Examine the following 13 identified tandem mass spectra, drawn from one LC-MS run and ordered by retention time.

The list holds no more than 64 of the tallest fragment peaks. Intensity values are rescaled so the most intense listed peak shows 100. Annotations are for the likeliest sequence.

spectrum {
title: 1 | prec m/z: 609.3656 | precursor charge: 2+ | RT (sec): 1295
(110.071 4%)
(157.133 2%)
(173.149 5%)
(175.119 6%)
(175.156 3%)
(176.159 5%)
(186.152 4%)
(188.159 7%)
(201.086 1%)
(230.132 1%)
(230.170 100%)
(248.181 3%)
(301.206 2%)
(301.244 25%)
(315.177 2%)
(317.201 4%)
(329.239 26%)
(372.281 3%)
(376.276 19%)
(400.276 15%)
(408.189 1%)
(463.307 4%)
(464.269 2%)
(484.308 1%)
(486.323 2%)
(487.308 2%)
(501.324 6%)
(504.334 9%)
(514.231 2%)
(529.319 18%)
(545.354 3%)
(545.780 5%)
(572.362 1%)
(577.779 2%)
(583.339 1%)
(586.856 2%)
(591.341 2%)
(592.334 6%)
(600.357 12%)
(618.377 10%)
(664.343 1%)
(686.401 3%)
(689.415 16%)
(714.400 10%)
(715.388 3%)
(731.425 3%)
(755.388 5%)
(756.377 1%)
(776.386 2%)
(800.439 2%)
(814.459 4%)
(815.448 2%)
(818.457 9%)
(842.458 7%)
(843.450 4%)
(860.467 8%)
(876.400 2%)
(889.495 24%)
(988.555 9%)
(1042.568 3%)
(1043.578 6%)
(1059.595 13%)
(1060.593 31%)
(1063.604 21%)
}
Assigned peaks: y1+ +K(tmt) 376.276; y2+ +Q 504.334; y3+ +N 618.377; y4+ +A 689.415; y5+ +E 818.457; y6+ +A 889.495; b1+ +(tmt)-V 329.239; b2+ +A 400.276; b3+ +E 529.319; b4+ +A 600.357; b5+ +N 714.400; b6+ +Q 842.458; y2-H2O+ 486.323; y2-NH3+ 487.308; a1+ 301.244; a2+ 372.281; a3+ 501.324; a4+ 572.362; a5+ 686.401; a6+ 814.459; internal-AE 201.086; intact tag 230.170
Rank 1: (tmt)-VAEANQK(tmt) (very strong, 99%)
Modified residues: a TMT 6/10/11-plex tag on the N-terminus and a TMT 6/10/11-plex tag on K7
Elemental formula: C47[13C]8H94N12[15N]2O16
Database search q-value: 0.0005
Stretches of unproven order: none

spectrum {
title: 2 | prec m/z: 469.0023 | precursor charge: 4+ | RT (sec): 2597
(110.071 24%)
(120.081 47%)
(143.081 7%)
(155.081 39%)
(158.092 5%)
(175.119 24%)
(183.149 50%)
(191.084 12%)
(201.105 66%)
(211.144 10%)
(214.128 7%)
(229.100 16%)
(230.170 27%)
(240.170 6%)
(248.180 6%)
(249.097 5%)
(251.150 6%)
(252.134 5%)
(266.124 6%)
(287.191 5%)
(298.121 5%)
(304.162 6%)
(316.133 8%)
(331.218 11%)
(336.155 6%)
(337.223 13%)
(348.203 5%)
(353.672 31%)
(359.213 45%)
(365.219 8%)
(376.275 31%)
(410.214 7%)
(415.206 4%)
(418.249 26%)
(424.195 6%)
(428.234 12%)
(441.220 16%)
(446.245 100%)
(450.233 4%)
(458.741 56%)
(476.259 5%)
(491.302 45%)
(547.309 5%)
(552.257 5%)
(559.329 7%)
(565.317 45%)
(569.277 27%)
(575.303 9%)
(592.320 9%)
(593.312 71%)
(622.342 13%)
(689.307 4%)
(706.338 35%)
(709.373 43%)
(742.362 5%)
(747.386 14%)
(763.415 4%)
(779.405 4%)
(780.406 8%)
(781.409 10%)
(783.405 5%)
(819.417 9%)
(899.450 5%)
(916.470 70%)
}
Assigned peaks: y1+ +R 175.119; y2+ +E 304.162; y3+ +H 441.220; y4+ +Q 569.277; y5+ +H 706.338; y5++ 353.672; y6+ +L 819.417; y6++ 410.214; y7+ +P 916.470; y7++ 458.741; y10++ +GPI 592.320; b1+ +(tmt)-E 359.213; b2+ +S 446.245; b3+ +F 593.312; b5+ +PG 747.386; y1-NH3+ 158.092; y3-NH3+ 424.195; y4-NH3+ 552.257; y5-NH3+ 689.307; y7-NH3+ 899.450; b2-H2O+ 428.234; b3-H2O+ 575.303; a1+ 331.218; a2+ 418.249; a3+ 565.317; internal-PG 155.081; internal-PI-CO 183.149; internal-PI 211.144; internal-LH 251.150; internal-PGP 252.134; internal-HQ 266.124; internal-PLH 348.203; internal-PGPI 365.219; internal-PLHQ 476.259; internal-PLHQHE 742.362; Imm-H 110.071; Imm-F 120.081; intact tag 230.170
Rank 1: (tmt)-ESFPGPIPLHQHER (very strong, 99%)
Modified residues: a TMT 6/10/11-plex tag on the N-terminus
Elemental formula: C82[13C]4H130N23[15N]O23
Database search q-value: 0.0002
Stretches of unproven order: P6-I7

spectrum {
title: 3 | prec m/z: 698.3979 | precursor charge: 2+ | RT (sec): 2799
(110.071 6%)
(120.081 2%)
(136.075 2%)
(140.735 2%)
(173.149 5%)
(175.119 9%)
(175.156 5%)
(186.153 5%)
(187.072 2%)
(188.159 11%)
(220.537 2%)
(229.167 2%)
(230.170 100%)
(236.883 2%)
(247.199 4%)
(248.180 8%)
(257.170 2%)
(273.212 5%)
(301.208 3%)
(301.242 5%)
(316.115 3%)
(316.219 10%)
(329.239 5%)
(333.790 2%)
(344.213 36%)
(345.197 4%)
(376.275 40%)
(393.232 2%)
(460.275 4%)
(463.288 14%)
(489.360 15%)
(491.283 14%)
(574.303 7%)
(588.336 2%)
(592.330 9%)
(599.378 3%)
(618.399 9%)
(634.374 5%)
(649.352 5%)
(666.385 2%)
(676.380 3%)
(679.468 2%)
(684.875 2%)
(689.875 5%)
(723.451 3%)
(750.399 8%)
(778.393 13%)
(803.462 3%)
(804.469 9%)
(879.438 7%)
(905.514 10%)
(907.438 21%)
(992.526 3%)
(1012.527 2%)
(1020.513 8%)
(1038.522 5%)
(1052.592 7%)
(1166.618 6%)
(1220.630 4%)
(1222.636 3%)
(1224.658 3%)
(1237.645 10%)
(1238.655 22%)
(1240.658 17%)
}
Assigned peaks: y1+ +K(tmt) 376.275; y2+ +I 489.360; y3+ +E 618.399; y5+ +GE 804.469; y6+ +T 905.514; y7+ +F 1052.592; b1+ +(tmt)-N 344.213; b2+ +F 491.283; b3+ +T 592.330; b4+ +G 649.352; b5+ +E 778.393; b6+ +E 907.438; b7+ +I 1020.513; a1+ 316.219; a2+ 463.288; a5+ 750.399; a6+ 879.438; a7+ 992.526; internal-GE 187.072; internal-GEE 316.115; Imm-F 120.081; intact tag 230.170
Rank 1: (tmt)-NFTGEEIK(tmt) (very strong, 99%)
Modified residues: a TMT 6/10/11-plex tag on the N-terminus and a TMT 6/10/11-plex tag on K8
Elemental formula: C57[13C]8H104N12[15N]2O19
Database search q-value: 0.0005
Stretches of unproven order: none

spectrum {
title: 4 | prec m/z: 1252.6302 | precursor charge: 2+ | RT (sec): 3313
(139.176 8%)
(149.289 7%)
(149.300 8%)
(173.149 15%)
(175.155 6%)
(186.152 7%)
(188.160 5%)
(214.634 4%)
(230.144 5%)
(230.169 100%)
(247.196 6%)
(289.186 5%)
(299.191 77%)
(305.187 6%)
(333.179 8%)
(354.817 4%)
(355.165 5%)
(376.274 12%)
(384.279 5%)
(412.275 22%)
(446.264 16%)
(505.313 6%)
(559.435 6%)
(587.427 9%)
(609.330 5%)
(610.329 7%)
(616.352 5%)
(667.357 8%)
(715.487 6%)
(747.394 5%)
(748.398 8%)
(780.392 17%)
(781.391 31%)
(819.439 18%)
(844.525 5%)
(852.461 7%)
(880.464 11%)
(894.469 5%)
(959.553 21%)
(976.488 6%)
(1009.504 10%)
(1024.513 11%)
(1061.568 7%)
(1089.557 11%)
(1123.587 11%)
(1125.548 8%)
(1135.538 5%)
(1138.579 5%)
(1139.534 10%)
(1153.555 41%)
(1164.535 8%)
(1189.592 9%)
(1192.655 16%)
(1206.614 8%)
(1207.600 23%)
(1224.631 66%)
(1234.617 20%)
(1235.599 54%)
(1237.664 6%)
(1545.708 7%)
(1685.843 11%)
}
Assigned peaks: y1+ +K(tmt) 376.274; y2+ +E 505.313; y4+ +NE 748.398; y5+ +A 819.439; y11+ 1545.708; b1+ +(tmt)-K(tmt) 587.427; b2+ +Q 715.487; b3+ +E 844.525; b4+ +D 959.553; b6+ +FM 1237.664; b10+ 1685.843; y3-H2O+ 616.352; a1+ 559.435; intact tag 230.169
Rank 1: (tmt)-K(tmt)QEDFMTTMDANEEK(tmt) (strong, 90%)
Modified residues: a TMT 6/10/11-plex tag on the N-terminus, a TMT 6/10/11-plex tag on K1 and a TMT 6/10/11-plex tag on K15
Elemental formula: C98[13C]12H177N22[15N]3O36S2
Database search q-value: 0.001
Stretches of unproven order: F5-M6, T7-D10, N12-E13

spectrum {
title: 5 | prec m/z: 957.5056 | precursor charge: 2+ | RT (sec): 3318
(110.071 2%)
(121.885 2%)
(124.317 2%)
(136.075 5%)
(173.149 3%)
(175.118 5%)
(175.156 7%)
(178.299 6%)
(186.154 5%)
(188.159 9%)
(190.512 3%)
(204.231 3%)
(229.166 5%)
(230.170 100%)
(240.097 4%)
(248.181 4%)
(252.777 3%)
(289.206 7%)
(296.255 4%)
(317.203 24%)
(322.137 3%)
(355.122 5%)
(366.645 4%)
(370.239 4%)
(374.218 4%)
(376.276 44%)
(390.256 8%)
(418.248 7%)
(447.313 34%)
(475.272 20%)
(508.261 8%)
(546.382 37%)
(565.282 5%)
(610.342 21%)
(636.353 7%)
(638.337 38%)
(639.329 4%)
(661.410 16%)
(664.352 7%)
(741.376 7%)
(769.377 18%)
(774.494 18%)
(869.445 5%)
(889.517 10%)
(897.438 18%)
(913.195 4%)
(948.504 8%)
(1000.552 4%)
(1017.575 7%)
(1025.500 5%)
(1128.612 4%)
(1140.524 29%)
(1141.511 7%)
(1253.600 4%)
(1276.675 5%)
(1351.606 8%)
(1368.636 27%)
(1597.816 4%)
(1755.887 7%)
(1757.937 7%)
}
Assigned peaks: y1+ +K(tmt) 376.276; y2+ +A 447.313; y3+ +V 546.382; y4+ +D 661.410; y5+ +L 774.494; y6+ +D 889.517; y7+ +Q 1017.575; y9+ +MQ 1276.675; y12+ +TGY 1597.816; b1+ +(tmt)-S 317.203; b2+ +T 418.248; b3+ +G 475.272; b4+ +Y 638.337; b5+ +M 769.377; b6+ +Q 897.438; b7+ +Q 1025.500; b8+ +D 1140.524; b9+ +L 1253.600; b10+ +D 1368.636; y7-NH3+ 1000.552; y8-NH3+ 1128.612; b10-NH3+ 1351.606; a1+ 289.206; a2+ 390.256; a4+ 610.342; a6+ 869.445; parent-H2O++ 948.504; Imm-Y 136.075; intact tag 230.170
Rank 1: (tmt)-STGYMQQDLDVAK(tmt) (very strong, 99%)
Modified residues: a TMT 6/10/11-plex tag on the N-terminus and a TMT 6/10/11-plex tag on K13
Elemental formula: C77[13C]8H138N18[15N]2O27S
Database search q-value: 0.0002
Stretches of unproven order: none

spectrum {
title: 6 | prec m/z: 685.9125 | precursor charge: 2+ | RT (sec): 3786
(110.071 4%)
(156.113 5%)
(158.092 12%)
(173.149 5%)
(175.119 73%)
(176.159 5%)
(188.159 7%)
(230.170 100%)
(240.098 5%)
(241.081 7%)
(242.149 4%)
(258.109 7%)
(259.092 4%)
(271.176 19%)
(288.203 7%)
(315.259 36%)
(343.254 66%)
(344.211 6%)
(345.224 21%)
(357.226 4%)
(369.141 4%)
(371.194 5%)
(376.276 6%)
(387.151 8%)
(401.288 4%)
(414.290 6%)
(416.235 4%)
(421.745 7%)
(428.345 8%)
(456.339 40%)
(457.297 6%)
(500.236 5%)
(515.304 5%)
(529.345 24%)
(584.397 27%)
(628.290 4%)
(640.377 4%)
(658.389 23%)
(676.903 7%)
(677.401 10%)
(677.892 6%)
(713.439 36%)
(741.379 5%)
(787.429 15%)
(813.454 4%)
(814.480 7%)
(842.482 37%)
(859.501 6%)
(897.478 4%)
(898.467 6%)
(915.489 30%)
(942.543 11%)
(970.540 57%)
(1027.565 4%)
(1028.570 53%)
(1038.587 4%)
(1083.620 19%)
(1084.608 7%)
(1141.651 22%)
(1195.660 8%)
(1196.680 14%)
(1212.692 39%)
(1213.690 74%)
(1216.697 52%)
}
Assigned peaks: y1+ +R 175.119; y2+ +L 288.203; y3+ +I 401.288; y4+ +Q 529.345; y5+ +E 658.389; y6+ +E 787.429; y7+ +Q 915.489; y8+ +I 1028.570; b1+ +(tmt)-L 343.254; b2+ +I 456.339; b3+ +Q 584.397; b4+ +E 713.439; b5+ +E 842.482; b6+ +Q 970.540; b7+ +I 1083.620; y1-NH3+ 158.092; y2-NH3+ 271.176; y5-H2O+ 640.377; y7-H2O+ 897.478; y7-NH3+ 898.467; a1+ 315.259; a2+ 428.345; a6+ 942.543; parent-H2O++ 676.903; parent-NH3++ 677.401; internal-QE-H2O 240.098; internal-EE-H2O 241.081; internal-IQ 242.149; internal-QE 258.109; internal-EE 259.092; internal-QEE-H2O 369.141; internal-IQE 371.194; internal-QEE 387.151; internal-IQEE 500.236; intact tag 230.170
Rank 1: (tmt)-LIQEEQILR (very strong, 99%)
Modified residues: a TMT 6/10/11-plex tag on the N-terminus
Elemental formula: C58[13C]4H108N15[15N]O18
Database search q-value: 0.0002
Stretches of unproven order: none

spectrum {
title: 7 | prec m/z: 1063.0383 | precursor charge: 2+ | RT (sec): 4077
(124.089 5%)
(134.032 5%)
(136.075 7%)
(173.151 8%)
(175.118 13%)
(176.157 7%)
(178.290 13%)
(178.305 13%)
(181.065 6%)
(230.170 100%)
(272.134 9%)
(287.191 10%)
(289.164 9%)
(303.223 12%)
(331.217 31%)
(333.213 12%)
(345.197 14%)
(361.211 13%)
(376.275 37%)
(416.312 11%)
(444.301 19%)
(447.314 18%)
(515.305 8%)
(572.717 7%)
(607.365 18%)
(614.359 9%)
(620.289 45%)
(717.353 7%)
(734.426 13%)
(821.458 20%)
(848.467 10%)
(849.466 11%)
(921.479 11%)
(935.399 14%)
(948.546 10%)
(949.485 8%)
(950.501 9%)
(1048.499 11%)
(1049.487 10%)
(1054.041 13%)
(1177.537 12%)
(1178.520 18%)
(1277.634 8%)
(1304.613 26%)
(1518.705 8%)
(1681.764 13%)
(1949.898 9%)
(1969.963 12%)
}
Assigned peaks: y1+ +R 175.118; y2+ +N 289.164; y6+ 717.353; y11+ 1304.613; y13+ +VD 1518.705; y14+ +Y 1681.764; b1+ +(tmt)-T 331.217; b2+ +I 444.301; b3+ +Y 607.365; b5+ +VD 821.458; y2-NH3+ 272.134; a1+ 303.223; a2+ 416.312; parent-H2O++ 1054.041; Imm-Y 136.075; intact tag 230.170
Rank 1: (tmt)-TIYVDSLQMQGEIENR (strong, 85%)
Modified residues: a TMT 6/10/11-plex tag on the N-terminus
Elemental formula: C88[13C]4H150N23[15N]O31S
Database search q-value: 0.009
Stretches of unproven order: V4-D5, S6-Q10, G11-E14
Likely also present: (tmt)-MSGDWELEVNGTEAK(tmt) (2+), giving y1+ 376.275; y2+ 447.314; b4+ 620.289; y5+ 734.426; y6+ 848.467; b7+ 1048.499; b8+ 1177.537

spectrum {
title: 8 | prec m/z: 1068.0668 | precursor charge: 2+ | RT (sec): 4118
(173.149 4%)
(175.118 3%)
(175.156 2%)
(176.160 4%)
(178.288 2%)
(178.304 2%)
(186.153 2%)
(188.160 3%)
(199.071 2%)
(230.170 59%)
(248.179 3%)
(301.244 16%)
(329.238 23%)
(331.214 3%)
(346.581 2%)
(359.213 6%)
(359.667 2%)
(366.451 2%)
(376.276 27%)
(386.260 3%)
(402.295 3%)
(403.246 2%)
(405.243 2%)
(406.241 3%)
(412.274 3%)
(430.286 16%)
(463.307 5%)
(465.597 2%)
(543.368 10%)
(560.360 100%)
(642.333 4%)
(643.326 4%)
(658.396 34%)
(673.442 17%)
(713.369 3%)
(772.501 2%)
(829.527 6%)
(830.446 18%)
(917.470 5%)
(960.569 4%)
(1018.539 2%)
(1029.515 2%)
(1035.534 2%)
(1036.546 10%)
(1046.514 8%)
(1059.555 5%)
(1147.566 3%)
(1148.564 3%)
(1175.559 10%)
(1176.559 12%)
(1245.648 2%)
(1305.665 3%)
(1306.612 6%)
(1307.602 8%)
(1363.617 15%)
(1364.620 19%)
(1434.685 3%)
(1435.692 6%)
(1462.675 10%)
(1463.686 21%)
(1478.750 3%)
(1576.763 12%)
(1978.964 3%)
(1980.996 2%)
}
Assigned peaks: y1+ +K(tmt) 376.276; y2+ +S 463.307; y3+ +P 560.360; y4+ +I 673.442; y5+ +V 772.501; y6+ +G 829.527; y7+ +M 960.569; b1+ +(tmt)-V 329.238; b2+ +T 430.286; b3+ +L 543.368; b4+ +D 658.396; b6+ +GD 830.446; b7+ +S 917.470; b8+ +E 1046.514; b9+ +E 1175.559; b10+ +M 1306.612; b11+ +G 1363.617; b12+ +V 1462.675; b2-H2O+ 412.274; a1+ 301.244; a2+ 402.295; a9+ 1147.566; a12+ 1434.685; parent-NH3++ 1059.555; intact tag 230.170; a9+ iso1 1148.564; b9+ iso1 1176.559; b11+ iso1 1364.620
Rank 1: (tmt)-VTLDGDSEEMGVIPSK(tmt) (very strong, 99%)
Modified residues: a TMT 6/10/11-plex tag on the N-terminus and a TMT 6/10/11-plex tag on K16
Elemental formula: C86[13C]8H157N19[15N]2O32S
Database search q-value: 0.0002
Stretches of unproven order: G5-D6

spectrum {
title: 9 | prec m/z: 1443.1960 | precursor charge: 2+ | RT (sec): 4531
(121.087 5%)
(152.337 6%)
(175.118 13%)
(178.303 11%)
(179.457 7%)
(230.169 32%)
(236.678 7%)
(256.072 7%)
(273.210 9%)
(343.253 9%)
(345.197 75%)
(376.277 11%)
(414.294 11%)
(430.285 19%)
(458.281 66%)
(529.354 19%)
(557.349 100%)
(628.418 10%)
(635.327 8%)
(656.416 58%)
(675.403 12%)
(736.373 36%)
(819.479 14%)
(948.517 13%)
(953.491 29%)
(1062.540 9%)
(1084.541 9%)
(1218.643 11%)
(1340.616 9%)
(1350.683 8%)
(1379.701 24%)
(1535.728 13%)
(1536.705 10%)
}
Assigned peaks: y1+ +R 175.118; y5+ 635.327; y6+ +T 736.373; y13+ 1535.728; b1+ +(tmt)-D 345.197; b2+ +L 458.281; b3+ +V 557.349; b4+ +V 656.416; b5+ +Y 819.479; b6+ +E 948.517; b10+ 1350.683; a2+ 430.285; a3+ 529.354; a4+ 628.418; intact tag 230.169
Rank 1: (tmt)-DLVVYENSSNPVC(cam)TLNDTAQFNR (strong, 90%)
Modified residues: a TMT 6/10/11-plex tag on the N-terminus and carbamidomethylation on C13
Elemental formula: C120[13C]4H194N33[15N]O43S
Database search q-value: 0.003
Stretches of unproven order: N7-N10, P11-D17, A19-N22

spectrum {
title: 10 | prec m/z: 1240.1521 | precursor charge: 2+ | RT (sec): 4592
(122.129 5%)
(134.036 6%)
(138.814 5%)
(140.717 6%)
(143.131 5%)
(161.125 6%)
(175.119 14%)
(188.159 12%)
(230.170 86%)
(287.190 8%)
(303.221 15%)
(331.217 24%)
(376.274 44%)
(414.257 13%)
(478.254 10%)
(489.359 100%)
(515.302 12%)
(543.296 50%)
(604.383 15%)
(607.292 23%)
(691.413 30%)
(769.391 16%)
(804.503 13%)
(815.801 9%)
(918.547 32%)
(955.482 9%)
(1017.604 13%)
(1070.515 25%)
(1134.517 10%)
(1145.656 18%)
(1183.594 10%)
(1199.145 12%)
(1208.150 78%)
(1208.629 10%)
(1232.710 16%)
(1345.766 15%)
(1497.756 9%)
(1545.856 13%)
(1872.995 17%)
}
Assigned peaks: y1+ +K(tmt) 376.274; y2+ +L 489.359; y3+ +D 604.383; y4+ +S 691.413; y5+ +L 804.503; y6+ +N 918.547; y7+ +V 1017.604; y8+ +Q 1145.656; y9+ +S 1232.710; y10+ +L 1345.766; y12+ +AE 1545.856; y15+ +PET 1872.995; b1+ +(tmt)-T 331.217; b2+ +M(ox) 478.254; b3+ +E 607.292; b8+ 1134.517; b3-CH4SO+ 543.296; b5-CH4SO+ 769.391; b8-CH4SO+ 1070.515; b9-CH4SO+ 1183.594; b12-CH4SO+ 1497.756; a1+ 303.221; parent-CH4SO++ 1208.150; intact tag 230.170
Rank 1: (tmt)-TM(ox)EPETAELSQVNLSDLK(tmt) (very strong, 99%)
Modified residues: a TMT 6/10/11-plex tag on the N-terminus, oxidation on M2 and a TMT 6/10/11-plex tag on K18
Elemental formula: C100[13C]8H181N23[15N]2O38S
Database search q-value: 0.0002
Stretches of unproven order: P4-T6, A7-E8

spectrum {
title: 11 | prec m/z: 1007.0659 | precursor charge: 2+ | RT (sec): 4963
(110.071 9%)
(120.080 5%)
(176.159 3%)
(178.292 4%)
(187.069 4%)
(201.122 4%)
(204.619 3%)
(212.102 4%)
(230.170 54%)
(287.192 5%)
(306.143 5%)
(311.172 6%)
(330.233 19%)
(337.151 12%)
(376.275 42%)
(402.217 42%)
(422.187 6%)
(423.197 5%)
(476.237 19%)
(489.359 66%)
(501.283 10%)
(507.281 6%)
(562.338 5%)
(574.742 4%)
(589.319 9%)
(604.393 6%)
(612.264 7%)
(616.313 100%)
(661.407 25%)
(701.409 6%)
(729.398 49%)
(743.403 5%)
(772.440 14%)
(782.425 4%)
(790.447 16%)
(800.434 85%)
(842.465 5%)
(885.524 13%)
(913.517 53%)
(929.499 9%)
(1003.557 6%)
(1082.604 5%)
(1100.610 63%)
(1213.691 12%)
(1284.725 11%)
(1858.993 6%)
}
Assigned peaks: y1+ +K(tmt) 376.275; y2+ +L 489.359; y3+ +D 604.393; y4+ +G 661.407; y5+ +E 790.447; y7+ +NV 1003.557; y8+ +P 1100.610; y9+ +L 1213.691; y10+ +A 1284.725; b1+ +(tmt)-G 287.192; b2+ +D 402.217; b3+ +V 501.283; b4+ +D 616.313; b5+ +L 729.398; b6+ +A 800.434; b7+ +L 913.517; y5-H2O+ 772.440; y8-H2O+ 1082.604; b6-H2O+ 782.425; a7+ 885.524; internal-EG 187.069; internal-PN 212.102; internal-PNV 311.172; internal-PNVEGD 612.264; intact tag 230.170
Rank 1: (tmt)-GDVDLALPNVEGDLK(tmt) (very strong, 99%)
Modified residues: a TMT 6/10/11-plex tag on the N-terminus and a TMT 6/10/11-plex tag on K15
Elemental formula: C83[13C]8H151N19[15N]2O29
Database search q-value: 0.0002
Stretches of unproven order: N9-V10

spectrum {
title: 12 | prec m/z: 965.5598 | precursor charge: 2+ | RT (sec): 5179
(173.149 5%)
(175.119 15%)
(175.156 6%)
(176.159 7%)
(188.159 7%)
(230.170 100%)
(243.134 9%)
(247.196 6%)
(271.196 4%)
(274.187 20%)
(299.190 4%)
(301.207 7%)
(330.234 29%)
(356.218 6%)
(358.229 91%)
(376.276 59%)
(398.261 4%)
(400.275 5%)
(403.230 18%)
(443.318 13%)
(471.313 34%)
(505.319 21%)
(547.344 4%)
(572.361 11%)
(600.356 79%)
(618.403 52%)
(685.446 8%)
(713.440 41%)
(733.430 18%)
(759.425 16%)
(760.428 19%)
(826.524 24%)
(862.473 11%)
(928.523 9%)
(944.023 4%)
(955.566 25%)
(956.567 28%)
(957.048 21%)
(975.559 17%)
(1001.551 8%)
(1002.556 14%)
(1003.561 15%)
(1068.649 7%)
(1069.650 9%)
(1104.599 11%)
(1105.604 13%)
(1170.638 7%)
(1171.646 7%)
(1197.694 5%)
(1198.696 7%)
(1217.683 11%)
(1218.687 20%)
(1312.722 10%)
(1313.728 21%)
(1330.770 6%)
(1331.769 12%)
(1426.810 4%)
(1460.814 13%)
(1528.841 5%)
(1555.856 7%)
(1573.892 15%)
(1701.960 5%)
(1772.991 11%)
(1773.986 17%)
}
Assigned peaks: y1+ +K(tmt) 376.276; y2+ +E 505.319; y3+ +L 618.403; y4+ +D 733.430; y5+ +E 862.473; y6+ +L 975.559; y7+ +E 1104.599; y8+ +L 1217.683; y9+ +I 1330.770; b1+ +(tmt)-Q 358.229; b2+ +I 471.313; b3+ +E 600.356; b4+ +I 713.440; b5+ +L 826.524; b6+ +E 955.566; b7+ +L 1068.649; b8+ +E 1197.694; b9+ +D 1312.722; y11-NH3+ 1555.856; a1+ 330.234; a2+ 443.318; a3+ 572.361; a4+ 685.446; parent-NH3++ 957.048; internal-IE 243.134; internal-IEI 356.218; intact tag 230.170; b6+ iso1 956.567; y7+ iso1 1105.604; b8+ iso1 1198.696
Rank 1: (tmt)-QIEILELEDLEK(tmt) (very strong, 99%)
Modified residues: a TMT 6/10/11-plex tag on the N-terminus and a TMT 6/10/11-plex tag on K12
Elemental formula: C81[13C]8H150N16[15N]2O28
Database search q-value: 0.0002
Stretches of unproven order: none
Likely also present: (tmt)-AVFVDLEPTVIDEVR (2+), giving y1+ 175.119; y2+ 274.187; b2+ 400.275; y3+ 403.230; b3+ 547.344; b7+ 1003.561; y10+ 1170.638; b12+ 1528.841

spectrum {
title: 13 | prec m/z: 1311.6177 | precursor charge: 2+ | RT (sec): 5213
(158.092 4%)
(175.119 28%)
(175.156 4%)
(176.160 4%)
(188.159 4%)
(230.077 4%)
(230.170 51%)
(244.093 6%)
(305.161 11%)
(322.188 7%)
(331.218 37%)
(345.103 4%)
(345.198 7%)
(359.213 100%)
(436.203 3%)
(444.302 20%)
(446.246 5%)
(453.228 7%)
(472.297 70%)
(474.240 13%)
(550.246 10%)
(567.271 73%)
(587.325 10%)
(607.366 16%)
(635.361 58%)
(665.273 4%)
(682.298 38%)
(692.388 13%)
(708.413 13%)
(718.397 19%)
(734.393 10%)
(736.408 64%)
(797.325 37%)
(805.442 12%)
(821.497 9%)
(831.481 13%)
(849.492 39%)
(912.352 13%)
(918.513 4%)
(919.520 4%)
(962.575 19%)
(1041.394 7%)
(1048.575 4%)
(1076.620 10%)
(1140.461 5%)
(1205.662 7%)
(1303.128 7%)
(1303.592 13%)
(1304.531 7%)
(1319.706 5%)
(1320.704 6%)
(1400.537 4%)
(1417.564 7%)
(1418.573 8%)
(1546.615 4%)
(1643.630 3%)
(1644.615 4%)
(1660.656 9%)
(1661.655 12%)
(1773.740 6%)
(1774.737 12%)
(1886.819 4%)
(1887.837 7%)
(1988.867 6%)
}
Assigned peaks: y1+ +R 175.119; y2+ +F 322.188; y3+ +M 453.228; y4+ +N 567.271; y5+ +D 682.298; y6+ +D 797.325; y7+ +D 912.352; y8+ +E 1041.394; y9+ +V 1140.461; y11+ +NY 1417.564; y12+ +E 1546.615; y13+ +N 1660.656; y14+ +L 1773.740; y15+ +L 1886.819; b1+ +(tmt)-E 359.213; b2+ +L 472.297; b3+ +Y 635.361; b4+ +T 736.408; b5+ +L 849.492; b6+ +L 962.575; b7+ +N 1076.620; b8+ +E 1205.662; b9+ +N 1319.706; y1-NH3+ 158.092; y2-NH3+ 305.161; y3-NH3+ 436.203; y4-NH3+ 550.246; y5-NH3+ 665.273; y11-NH3+ 1400.537; y13-NH3+ 1643.630; b4-H2O+ 718.397; b5-H2O+ 831.481; a1+ 331.218; a2+ 444.302; a3+ 607.366; a4+ 708.413; a5+ 821.497; internal-DN 230.077; internal-NE 244.093; internal-DDN 345.103; intact tag 230.170; b9+ iso1 1320.704; y11+ iso1 1418.573; y13+ iso1 1661.655; y14+ iso1 1774.737; y15+ iso1 1887.837
Rank 1: (tmt)-ELYTLLNENYVEDDDNMFR (very strong, 99%)
Modified residues: a TMT 6/10/11-plex tag on the N-terminus
Elemental formula: C112[13C]4H173N26[15N]O40S
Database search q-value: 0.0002
Stretches of unproven order: none

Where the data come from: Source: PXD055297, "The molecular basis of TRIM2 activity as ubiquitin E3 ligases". Organisms in this study: Homo sapiens and Mus musculus. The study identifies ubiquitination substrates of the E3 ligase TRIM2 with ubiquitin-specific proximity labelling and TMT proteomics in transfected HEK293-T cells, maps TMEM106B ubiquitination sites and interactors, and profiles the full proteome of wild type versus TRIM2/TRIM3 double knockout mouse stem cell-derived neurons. Conditions of this sample: method: TMT isobaric labelling, high pH reversed-phase fractionation, nanoLC-MS/MS DDA; fraction: fraction 10. Cleavage enzyme: trypsin. The method of fragmentation was HCD.